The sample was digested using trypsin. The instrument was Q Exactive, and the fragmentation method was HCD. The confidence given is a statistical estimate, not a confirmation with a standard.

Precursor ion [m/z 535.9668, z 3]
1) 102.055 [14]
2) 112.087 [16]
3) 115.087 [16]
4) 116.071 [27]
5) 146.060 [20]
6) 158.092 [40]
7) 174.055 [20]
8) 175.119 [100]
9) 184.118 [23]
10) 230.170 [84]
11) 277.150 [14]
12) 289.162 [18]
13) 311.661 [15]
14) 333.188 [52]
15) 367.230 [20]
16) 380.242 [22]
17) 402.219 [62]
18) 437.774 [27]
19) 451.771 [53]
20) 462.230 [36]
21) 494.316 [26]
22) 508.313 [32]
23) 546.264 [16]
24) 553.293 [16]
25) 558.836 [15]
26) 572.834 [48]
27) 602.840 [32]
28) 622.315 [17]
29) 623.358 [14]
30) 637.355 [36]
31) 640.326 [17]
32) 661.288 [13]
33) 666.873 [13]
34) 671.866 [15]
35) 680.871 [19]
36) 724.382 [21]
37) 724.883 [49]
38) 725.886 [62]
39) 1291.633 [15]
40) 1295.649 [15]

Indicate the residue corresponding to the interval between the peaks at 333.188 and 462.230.
Between the peaks lies a gap of 129.042, matching glutamate (E), for which the residue mass is 129.043.

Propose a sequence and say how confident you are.
[+229.1629]-GDK[+229.1629]E[+14.0157]IEESAR (90%)

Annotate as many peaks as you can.
y1 = 175.12, y3 = 333.19, y4 = 462.23, y8++ = 602.84, b2 = 402.22, b3++ = 380.24, b4++ = 451.77, b5++ = 508.31, b6++ = 572.83, b7++ = 637.36, b8++ = 680.87, y1-NH3 = 158.09, b8-H2O++ = 671.87, imm. E = 102.06, imm. R-NH3 = 112.09, cleaved tag = 230.17

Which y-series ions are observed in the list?
y1, y3, y4 and y8.

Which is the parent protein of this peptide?
Titin (Ttn, A2ASS6), residues 25451 to 25460.